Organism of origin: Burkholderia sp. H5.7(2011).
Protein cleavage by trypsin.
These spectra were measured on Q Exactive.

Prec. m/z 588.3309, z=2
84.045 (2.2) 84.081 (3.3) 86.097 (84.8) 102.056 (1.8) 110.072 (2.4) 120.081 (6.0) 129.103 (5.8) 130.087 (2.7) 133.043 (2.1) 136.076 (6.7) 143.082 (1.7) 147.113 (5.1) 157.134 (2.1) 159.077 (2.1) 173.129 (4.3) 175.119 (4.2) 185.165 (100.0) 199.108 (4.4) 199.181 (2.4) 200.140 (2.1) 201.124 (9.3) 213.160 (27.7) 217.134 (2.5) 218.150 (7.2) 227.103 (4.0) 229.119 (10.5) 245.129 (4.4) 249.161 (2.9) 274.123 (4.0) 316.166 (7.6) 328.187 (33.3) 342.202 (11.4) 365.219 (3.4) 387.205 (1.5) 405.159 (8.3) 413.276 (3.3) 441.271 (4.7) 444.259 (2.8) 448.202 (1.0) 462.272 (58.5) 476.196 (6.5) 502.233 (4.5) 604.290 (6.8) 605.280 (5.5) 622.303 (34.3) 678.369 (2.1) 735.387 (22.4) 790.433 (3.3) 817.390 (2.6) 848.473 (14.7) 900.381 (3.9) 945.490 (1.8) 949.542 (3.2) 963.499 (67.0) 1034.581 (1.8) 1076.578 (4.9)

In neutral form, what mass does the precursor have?
In daltons, 1174.647, from (m/z − 1.00728) × 2.

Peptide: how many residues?
Peptide length = 10 residues.

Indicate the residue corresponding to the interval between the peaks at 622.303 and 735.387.
With a residue mass of 113.084, leucine or isoleucine (L/I) matches the gap of 113.084.

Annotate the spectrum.
185.17: a2
86.10: imm(L/I)
963.50: y8
462.27: y4
622.30: y5
328.19: b3
213.16: b2
735.39: y6
848.47: y7
342.20: int IDL
229.12: int ID
201.12: y2-NH3
405.16: int C[Carbamidomethyl]PF
316.17: int PFA
218.15: y2
476.20: int C[Carbamidomethyl]PFA
120.08: imm(F)
129.10: y1-H2O
605.28: y5-NH3
147.11: y1
1076.58: y9
441.27: b4
502.23: int DLIC[Carbamidomethyl]
245.13: int PF
274.12: int IC[Carbamidomethyl]
365.22: y3
413.28: a4
84.08: imm(K-NH3)
444.26: y4-H2O
130.09: y1-NH3
217.13: int PF-CO
200.14: y2-H2O
133.04: imm(C(cam))
945.49: y8-H2O
387.21: int LIC[Carbamidomethyl]

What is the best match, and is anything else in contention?
VIDLIC[Carbamidomethyl]PFAK (99%)

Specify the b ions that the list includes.
b2, b3 and b4.

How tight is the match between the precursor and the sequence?
The m/z should be 588.3283 in theory, so the error is +4.4 ppm.